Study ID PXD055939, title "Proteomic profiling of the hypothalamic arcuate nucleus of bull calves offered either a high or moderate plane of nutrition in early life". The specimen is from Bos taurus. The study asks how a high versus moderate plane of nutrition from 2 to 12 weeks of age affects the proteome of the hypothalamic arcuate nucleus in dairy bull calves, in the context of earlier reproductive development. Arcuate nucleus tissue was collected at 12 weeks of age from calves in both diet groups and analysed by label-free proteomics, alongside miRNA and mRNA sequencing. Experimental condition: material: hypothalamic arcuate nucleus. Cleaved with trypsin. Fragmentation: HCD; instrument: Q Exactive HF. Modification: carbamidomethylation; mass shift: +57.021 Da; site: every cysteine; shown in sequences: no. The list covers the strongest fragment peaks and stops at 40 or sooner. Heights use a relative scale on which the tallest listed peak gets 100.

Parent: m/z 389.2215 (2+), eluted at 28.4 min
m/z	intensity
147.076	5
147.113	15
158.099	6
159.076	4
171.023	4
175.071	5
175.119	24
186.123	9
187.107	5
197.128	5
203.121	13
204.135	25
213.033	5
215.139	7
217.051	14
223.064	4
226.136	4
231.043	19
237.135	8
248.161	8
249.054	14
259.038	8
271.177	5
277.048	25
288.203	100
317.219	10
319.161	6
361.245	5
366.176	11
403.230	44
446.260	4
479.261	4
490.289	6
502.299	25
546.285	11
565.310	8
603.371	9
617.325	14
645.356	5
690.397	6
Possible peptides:
1) SSIELTK: 0.90
Modified residues: none; Chemical formula: C33H60N8O13; Theoretical neutral mass: 776.4280 Da; Mass error: +0.6 ppm; Share of listed intensity explained: 13%; Bonds covered: 6 of 6; From protein: Engulfment and cell motility 1 (ELMO1, A0ABI0P508); Taxon: Bos taurus
What each peak is:
y1 147.113
y2 248.161
y3 361.245
y4 490.289
y5 603.371
y6 690.397
b2 175.071
y4-NH3++ 237.135
a2 147.076